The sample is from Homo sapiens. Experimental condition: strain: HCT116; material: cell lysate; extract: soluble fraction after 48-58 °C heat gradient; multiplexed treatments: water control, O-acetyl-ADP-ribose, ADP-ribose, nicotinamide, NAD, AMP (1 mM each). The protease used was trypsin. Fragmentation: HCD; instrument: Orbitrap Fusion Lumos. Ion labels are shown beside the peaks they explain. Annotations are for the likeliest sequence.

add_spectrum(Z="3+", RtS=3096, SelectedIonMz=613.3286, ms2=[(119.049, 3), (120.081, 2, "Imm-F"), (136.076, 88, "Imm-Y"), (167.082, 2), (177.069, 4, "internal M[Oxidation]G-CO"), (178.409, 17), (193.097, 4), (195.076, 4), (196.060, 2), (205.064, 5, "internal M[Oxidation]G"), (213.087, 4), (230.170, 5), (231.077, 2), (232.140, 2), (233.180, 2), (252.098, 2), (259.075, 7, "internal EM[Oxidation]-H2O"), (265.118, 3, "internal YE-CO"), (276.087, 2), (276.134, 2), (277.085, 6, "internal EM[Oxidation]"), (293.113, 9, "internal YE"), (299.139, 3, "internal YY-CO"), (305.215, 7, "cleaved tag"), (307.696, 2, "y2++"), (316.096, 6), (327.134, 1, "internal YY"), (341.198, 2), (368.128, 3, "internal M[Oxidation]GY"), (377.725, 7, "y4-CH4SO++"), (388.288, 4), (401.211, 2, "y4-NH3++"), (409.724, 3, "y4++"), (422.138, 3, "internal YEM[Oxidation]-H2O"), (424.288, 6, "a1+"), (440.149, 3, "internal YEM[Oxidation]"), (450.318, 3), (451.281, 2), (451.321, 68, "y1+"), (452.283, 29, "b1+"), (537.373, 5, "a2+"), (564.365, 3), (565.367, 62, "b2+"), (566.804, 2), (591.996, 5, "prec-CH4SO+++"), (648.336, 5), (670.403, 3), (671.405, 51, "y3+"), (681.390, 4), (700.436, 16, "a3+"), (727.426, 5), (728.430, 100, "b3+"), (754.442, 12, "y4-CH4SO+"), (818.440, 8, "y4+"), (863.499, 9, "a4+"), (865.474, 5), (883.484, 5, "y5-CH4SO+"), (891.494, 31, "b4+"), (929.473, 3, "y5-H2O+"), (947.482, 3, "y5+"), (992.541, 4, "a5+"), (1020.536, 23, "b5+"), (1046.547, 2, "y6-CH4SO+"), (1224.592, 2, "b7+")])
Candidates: {"[TMTpro]-FLYYEM[Oxidation]GYK[TMTpro]": "very high, 99%"}
Mods: a TMTpro tag on the N-terminus, oxidation on M6 and a TMTpro tag on K9
Theoretical neutral mass: 1836.9617 Da
Intensity explained: 86%
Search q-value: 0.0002
Protein's organism: Homo sapiens
Precursor neutral mass: 1836.964 Da
Residues whose order the peaks leave open: none